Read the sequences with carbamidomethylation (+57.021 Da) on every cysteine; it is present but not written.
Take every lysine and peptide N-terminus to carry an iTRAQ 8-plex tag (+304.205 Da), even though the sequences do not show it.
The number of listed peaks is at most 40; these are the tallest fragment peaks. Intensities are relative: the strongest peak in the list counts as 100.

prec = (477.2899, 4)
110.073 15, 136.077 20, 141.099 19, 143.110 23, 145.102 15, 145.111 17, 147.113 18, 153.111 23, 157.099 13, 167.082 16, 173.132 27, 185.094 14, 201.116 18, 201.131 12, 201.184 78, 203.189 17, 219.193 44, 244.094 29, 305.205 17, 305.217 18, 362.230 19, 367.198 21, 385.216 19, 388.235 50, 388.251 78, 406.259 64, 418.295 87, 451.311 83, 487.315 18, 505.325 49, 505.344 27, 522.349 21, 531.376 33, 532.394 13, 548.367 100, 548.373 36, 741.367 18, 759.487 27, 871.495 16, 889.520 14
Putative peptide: TVPSLSLQDIPK (90%)
Chemical formula: C72[13C]14H148N20[15N]2O25; Precursor error: -4.8 ppm; Cleavages seen: 5 of 11; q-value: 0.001; Precursor neutral mass: 1905.130 Da
Interpreted peaks: 406.259: b1, 451.311: y1, 487.315: b2-18, 505.325: b2, 548.373: y2, 889.520: b6

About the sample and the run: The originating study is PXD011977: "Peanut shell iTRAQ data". Species: Arachis hypogaea. Sample conditions: run type: fraction series; material: shell; extract: high-pH reversed-phase peptide fraction; itraq channels: mixed treatment conditions. Digestion: trypsin. Instrument | TripleTOF 5600.